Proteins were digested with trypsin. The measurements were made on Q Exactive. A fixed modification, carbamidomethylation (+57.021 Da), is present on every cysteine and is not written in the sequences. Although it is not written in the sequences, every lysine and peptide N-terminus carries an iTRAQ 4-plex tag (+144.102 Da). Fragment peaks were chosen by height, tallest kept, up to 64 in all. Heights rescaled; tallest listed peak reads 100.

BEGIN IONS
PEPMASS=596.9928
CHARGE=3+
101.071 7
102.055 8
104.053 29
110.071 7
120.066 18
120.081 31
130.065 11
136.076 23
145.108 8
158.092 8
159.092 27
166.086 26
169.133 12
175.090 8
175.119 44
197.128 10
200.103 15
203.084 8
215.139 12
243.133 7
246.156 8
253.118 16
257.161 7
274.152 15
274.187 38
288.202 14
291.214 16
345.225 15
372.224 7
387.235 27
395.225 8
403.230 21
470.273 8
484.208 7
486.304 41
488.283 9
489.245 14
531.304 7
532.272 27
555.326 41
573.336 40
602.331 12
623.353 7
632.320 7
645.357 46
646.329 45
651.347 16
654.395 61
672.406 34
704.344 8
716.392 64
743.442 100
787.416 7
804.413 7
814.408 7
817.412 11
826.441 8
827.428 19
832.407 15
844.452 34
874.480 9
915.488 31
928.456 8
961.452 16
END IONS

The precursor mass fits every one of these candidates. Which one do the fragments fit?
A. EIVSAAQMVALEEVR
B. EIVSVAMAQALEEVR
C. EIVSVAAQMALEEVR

The peptide is EIVSVAMAQALEEVR (B).

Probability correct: 0.99
Fragment annotation: 101.071 (Q immonium), 102.055 (E immonium), 104.053 (M immonium), 145.108 (cleaved tag), 158.092 (y(1)-NH3), 175.090 (internal AM-CO), 175.119 (y(1)), 200.103 (internal AQ), 203.084 (internal AM), 215.139 (internal LE-CO), 243.133 (internal LE), 246.156 (a(1)), 257.161 (y(2)-NH3), 274.152 (b(1)), 274.187 (y(2)), 387.235 (b(2)), 403.230 (y(3)), 486.304 (b(3)), 532.272 (y(4)), 555.326 (b(4)-H2O), 573.336 (b(4)), 645.357 (y(5)), 654.395 (b(5)-H2O), 672.406 (b(5)), 716.392 (y(6)), 743.442 (b(6)), 826.441 (y(7)-H2O), 827.428 (y(7)-NH3), 844.452 (y(7)), 874.480 (b(7)), 915.488 (y(8))